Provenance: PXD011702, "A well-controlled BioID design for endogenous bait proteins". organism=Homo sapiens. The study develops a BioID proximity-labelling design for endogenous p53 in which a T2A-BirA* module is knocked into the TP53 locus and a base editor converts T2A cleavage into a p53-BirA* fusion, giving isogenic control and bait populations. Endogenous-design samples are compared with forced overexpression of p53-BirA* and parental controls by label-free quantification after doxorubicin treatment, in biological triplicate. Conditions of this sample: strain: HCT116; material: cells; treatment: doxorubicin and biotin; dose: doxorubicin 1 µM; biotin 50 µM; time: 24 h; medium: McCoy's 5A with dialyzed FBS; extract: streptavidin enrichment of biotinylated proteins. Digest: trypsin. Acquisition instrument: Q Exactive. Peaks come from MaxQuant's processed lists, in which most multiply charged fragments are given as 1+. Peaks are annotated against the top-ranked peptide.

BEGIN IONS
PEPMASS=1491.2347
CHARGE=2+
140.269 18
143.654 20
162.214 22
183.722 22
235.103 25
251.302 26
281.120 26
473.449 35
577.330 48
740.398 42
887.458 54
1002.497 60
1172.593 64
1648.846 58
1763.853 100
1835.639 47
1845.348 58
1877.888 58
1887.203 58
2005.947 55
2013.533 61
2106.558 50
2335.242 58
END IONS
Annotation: y5 = 577.330; y6 +Y = 740.398; y7 +F = 887.458; y8 +D = 1002.497; y10 +GI = 1172.593; y14 = 1648.846; y15 +D = 1763.853; y17 +EI = 2005.947
Proposed sequence: TLSSSTQASLEIDSLFEGIDFYTSITR
Posterior probability: 90%
Could also be: -
Elemental formula: C131H205N31O48
Mass error: -0.2 ppm
Bonds covered: 8 of 26
Organism: Homo sapiens
Stretches of unproven order: T1-L10, E11-I12, S14-E17, G18-I19, T23-R27